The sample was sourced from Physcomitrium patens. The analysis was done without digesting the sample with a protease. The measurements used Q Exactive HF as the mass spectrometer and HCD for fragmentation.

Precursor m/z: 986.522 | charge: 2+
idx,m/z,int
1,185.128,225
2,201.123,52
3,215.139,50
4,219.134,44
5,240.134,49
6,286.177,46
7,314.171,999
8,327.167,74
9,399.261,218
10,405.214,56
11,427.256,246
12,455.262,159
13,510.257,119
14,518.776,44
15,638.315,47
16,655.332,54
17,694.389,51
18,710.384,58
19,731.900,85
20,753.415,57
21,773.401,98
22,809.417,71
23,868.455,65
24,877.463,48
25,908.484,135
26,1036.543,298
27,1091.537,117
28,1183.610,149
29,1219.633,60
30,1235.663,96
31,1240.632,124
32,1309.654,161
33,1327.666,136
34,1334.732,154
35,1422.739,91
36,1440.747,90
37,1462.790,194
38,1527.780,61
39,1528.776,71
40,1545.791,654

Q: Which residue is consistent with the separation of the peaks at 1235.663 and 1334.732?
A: They sit 99.069 apart, and that matches valine (V) (residue mass 99.068).

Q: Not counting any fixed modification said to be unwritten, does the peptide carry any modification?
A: No.

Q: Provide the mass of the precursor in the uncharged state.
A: Result 1971.029 Da; calc: (m/z − 1.00728) × 2.

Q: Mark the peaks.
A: 185.128 [b_2], 201.123 [y_2-H2O], 219.134 [y_2], 240.134 [internal PAA], 286.177 [a_3], 314.171 [b_3], 327.167 [internal PTQ], 399.261 [a_4], 405.214 [internal FGSL], 427.256 [b_4], 455.262 [internal PTQK], 510.257 [y_5], 638.315 [y_6], 731.900 [b_14 2+], 753.415 [b_7], 773.401 [y_15 2+], 868.455 [b_17-H2O 2+], 877.463 [b_17 2+], 1091.537 [y_11], 1219.633 [y_12], 1235.663 [b_12], 1334.732 [b_13], 1462.790 [b_14], 1527.780 [y_15-H2O], 1528.776 [y_15-NH3], 1545.791 [y_15]

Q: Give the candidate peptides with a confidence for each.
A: IAEIPTQKPAADVQFGSLS
Conf.: 99%

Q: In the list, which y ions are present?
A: y2, y5, y6, y11, y12 and y15.